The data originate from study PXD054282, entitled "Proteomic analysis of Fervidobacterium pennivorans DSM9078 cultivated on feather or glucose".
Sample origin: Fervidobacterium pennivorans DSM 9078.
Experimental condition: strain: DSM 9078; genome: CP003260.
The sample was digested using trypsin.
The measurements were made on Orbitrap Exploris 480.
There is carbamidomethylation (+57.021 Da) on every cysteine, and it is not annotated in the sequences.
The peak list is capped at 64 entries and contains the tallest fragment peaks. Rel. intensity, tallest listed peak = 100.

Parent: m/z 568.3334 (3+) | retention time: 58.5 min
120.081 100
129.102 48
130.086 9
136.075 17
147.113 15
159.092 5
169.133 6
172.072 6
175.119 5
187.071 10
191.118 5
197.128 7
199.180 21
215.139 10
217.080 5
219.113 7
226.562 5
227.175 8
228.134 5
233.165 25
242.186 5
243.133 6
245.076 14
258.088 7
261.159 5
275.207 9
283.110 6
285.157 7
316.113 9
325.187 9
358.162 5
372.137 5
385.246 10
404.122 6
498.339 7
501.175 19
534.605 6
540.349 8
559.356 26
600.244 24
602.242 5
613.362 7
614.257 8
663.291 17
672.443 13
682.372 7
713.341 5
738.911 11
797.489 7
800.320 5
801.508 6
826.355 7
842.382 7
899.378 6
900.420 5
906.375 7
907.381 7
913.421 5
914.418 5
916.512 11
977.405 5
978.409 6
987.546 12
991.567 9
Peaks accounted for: 175.119 y1 +R, 498.339 y4 +IIP, 613.362 y5 +D, 797.489 y7 +AI, 991.567 y9 +GH, 682.372 y12++ +DEK, 738.911 y13++ +L, 227.175 b2 +II, 199.180 a2
Top hit: IILDEKGHAIDIIPR - highly likely
PTMs: none
Molecular formula: C77H131N21O22
Calculated monoisotopic mass: 1701.9778 Da
Error: +0.4 ppm
Matched intensity: 12%
Cleavages seen: 7 of 14
Source protein: Ribonuclease R (rnr, H9UB40)
Position in protein: 418-432
Taxon: Fervidobacterium pennivorans
Order taken from the database: D4-K6, G7-H8, A9-I10, I12-P14